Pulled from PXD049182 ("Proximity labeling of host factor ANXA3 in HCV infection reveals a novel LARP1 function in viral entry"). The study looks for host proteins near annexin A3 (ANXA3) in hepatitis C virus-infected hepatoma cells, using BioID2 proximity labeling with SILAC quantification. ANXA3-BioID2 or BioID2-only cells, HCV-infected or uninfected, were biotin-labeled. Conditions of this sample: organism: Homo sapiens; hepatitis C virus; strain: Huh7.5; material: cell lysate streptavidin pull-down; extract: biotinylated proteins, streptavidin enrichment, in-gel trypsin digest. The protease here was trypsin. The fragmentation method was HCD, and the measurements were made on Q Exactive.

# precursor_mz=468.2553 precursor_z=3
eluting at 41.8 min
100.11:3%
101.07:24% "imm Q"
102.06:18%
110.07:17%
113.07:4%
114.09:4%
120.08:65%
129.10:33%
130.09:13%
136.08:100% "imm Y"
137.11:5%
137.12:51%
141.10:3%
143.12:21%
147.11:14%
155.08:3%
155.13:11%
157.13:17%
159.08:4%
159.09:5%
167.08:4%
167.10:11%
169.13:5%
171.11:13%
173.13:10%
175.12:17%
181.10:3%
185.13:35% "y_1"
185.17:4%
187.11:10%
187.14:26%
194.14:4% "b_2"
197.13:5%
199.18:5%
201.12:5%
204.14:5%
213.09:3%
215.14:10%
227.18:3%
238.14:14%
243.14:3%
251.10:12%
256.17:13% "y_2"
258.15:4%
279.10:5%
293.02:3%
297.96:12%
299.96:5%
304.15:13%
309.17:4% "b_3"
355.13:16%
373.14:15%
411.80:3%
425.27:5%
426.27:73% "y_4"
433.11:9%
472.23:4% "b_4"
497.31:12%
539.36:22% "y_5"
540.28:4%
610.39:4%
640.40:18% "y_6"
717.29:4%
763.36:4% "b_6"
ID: GK(+8)DYYQTLGLAR(+10) [0.99]
PTMs: a heavy SILAC label on K2 and a heavy SILAC label on R12 | Explained intensity: 34% | Bond coverage: 8 of 11 | Precursor neutral mass: 1401.744 Da | Order not shown by the fragments: G1-K2, Y5-Q6, G9-L10